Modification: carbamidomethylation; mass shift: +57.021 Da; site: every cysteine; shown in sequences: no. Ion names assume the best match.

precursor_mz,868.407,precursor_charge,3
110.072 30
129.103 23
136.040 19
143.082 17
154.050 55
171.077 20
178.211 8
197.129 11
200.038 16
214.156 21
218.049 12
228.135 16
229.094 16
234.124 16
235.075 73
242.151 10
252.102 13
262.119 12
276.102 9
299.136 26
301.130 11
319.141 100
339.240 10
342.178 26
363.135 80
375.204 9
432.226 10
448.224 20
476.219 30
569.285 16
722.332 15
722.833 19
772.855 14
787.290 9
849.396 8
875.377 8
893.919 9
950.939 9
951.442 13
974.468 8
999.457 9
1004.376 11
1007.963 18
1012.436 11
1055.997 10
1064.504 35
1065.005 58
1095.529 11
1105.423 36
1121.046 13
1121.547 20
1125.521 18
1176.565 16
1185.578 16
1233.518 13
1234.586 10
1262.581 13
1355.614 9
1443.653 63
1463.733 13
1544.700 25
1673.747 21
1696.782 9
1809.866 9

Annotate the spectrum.
319.141,y2+ +HY
432.226,y3+ +I
569.285,y4+ +H
1004.376,y7+ +CCD
1105.423,y8+ +T
1233.518,y9+ +K
1443.653,y11+ +PL
722.332,y11++
1544.700,y12+ +T
772.855,y12++
1673.747,y13+ +E
893.919,y14++ +I
950.939,y15++ +N
1007.963,y16++ +N
1064.504,y17++ +L
1121.046,y18++ +I
235.075,b2+ +SM[Oxidation]
363.135,b3+ +Q
476.219,b4+ +I
301.130,y2-H2O+
999.457,y16-NH3++
1055.997,y17-NH3++
1176.565,y19-NH3++
171.077,b2-CH4SO+
299.136,b3-CH4SO+
448.224,a4+
214.156,internal QI-CO
228.135,internal LN
229.094,internal NN
242.151,internal QI
276.102,internal M[Oxidation]Q
339.240,internal PLK
342.178,internal LNN
110.072,imm(H)
722.833,y11++ M+1
951.442,y15++ M+1
1065.005,y17++ M+1
1121.547,y18++ M+1

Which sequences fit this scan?
#1 SM[Oxidation]QILNNIETPLKTCCDHIHY (very high)

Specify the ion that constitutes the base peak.
It is y2+ at m/z 319.141: the last 2 residues (HY), charge 1+.